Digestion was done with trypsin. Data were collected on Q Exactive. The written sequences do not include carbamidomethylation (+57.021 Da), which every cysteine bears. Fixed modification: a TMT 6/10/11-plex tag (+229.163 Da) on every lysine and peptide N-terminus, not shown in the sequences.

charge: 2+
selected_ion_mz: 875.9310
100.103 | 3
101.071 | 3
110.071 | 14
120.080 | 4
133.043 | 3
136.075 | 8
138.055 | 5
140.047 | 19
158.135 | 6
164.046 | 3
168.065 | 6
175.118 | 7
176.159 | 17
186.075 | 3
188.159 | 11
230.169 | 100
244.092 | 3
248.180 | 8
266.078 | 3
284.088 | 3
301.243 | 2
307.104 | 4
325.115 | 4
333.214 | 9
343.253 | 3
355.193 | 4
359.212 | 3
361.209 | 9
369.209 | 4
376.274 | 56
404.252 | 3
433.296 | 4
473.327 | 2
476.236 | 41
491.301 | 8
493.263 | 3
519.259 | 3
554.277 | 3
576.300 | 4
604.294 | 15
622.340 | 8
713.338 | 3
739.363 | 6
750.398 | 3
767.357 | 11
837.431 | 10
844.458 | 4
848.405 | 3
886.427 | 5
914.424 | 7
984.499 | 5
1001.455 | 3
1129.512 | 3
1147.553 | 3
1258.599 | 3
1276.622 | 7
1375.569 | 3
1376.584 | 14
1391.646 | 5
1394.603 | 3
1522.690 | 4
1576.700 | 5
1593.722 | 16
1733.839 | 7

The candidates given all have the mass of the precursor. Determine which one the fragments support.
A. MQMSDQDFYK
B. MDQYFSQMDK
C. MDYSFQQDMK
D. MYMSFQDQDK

B: MDQYFSQMDK. Matches among the b and y ions: 3 for A, 15 for B, 8 for C and 4 for D.

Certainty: 0.99
Ion assignments:
101.071,imm(Q)
120.080,imm(F)
136.075,imm(Y)
230.169,intact tag
333.214,a1
361.209,b1
376.274,y1
476.236,b2
491.301,y2
576.300,a3
604.294,b3
622.340,y3
739.363,a4
750.398,y4
767.357,b4
837.431,y5
886.427,a5
914.424,b5
984.499,y6
1001.455,b6
1129.512,b7
1147.553,y7
1258.599,y8-NH3
1375.569,b9